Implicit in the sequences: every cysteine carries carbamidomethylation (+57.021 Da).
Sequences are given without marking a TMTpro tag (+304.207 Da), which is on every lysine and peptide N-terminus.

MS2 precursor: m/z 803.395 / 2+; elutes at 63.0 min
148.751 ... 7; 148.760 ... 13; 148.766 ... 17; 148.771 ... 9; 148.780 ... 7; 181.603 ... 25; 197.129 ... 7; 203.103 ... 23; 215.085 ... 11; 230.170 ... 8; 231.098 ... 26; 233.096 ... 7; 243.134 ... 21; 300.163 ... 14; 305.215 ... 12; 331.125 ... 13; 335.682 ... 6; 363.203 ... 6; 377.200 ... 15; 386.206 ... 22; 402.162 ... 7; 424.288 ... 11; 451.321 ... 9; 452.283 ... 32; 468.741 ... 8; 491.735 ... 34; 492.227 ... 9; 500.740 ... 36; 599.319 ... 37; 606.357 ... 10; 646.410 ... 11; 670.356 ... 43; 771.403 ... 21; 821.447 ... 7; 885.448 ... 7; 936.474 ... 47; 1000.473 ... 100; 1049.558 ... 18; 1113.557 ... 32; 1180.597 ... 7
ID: FM(ox)ATNDLMTEL [near certain]
Calculated mass: 1604.7751 Da | Matched intensity: 65% | Taxon: Mus musculus | Precursor neutral mass: 1604.775 Da | Termini: one end was not made by the enzyme | Order not shown by the fragments: M8-L11
Ions assigned: 203.103 -> TE-CO internal; 215.085 -> MT-H2O internal; 231.098 -> TE internal; 233.096 -> MT internal; 243.134 -> y2-H2O; 305.215 -> intact tag; 331.125 -> TND internal; 402.162 -> ATND internal; 424.288 -> a1; 452.283 -> b1; 599.319 -> b2; 606.357 -> b3-CH4SO; 670.356 -> b3; 771.403 -> b4; 821.447 -> b5-CH4SO; 885.448 -> b5; 936.474 -> b6-CH4SO; 1000.473 -> b6; 1049.558 -> b7-CH4SO; 1113.557 -> b7; 1180.597 -> b8-CH4SO

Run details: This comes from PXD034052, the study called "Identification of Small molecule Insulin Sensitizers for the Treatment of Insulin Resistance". The sample was obtained from Mus musculus. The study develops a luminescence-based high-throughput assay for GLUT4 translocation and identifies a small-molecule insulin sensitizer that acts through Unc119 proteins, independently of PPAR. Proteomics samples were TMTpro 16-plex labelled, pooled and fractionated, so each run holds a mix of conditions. Conditions of this sample: multiplex: pooled TMTpro-16plex channels of mixed experimental conditions. Digestion protease: trypsin. Spectra from Orbitrap Eclipse, fragmentation method HCD.